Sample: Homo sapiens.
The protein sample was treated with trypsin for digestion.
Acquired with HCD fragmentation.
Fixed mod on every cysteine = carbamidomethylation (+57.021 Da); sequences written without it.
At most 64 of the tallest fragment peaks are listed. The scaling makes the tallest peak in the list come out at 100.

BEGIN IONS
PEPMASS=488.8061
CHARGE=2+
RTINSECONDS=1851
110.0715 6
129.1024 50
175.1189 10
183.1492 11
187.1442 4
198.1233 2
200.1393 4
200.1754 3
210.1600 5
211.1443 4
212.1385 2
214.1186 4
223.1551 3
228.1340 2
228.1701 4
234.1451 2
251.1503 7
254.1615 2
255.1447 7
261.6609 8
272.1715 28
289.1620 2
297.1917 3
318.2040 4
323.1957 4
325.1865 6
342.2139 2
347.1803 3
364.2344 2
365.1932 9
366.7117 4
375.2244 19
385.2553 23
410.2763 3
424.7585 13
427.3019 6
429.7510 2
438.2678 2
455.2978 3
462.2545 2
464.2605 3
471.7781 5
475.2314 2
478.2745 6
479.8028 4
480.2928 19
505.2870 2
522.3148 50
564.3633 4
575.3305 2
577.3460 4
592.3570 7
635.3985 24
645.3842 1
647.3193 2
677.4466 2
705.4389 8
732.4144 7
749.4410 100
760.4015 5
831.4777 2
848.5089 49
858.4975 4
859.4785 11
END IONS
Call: KVNLHLPR, 99%
Mods: none; Formula: C44H77N15O10; Precursor mass error: -0.1 ppm; Precursor neutral mass: 975.598 Da
Assigned peaks: 110.0715 [immonium H], 175.1189 [y1], 200.1393 [int(NL-CO)], 200.1754 [a2], 210.1600 [b2-H2O], 211.1443 [b2-NH3], 214.1186 [int(VN)], 223.1551 [int(LH-CO)], 228.1340 [int(NL)], 228.1701 [b2], 251.1503 [int(LH)], 254.1615 [y2-H2O], 255.1447 [y2-NH3], 261.6609 [y4²⁺], 272.1715 [y2], 318.2040 [y5²⁺], 325.1865 [b3-NH3], 342.2139 [b3], 364.2344 [int(LHL)], 365.1932 [int(NLH)], 366.7117 [y6-NH3²⁺], 375.2244 [y6²⁺], 385.2553 [y3], 424.7585 [y7²⁺], 427.3019 [a4], 438.2678 [b4-NH3], 455.2978 [b4], 464.2605 [int(VNLH)], 478.2745 [int(NLHL)], 479.8028 [precursor-H2O²⁺], 480.2928 [precursor-NH3²⁺], 505.2870 [y4-NH3], 522.3148 [y4], 564.3633 [a5], 575.3305 [b5-NH3], 592.3570 [b5], 635.3985 [y5], 677.4466 [a6], 705.4389 [b6], 732.4144 [y6-NH3], 749.4410 [y6], 831.4777 [y7-NH3], 848.5089 [y7]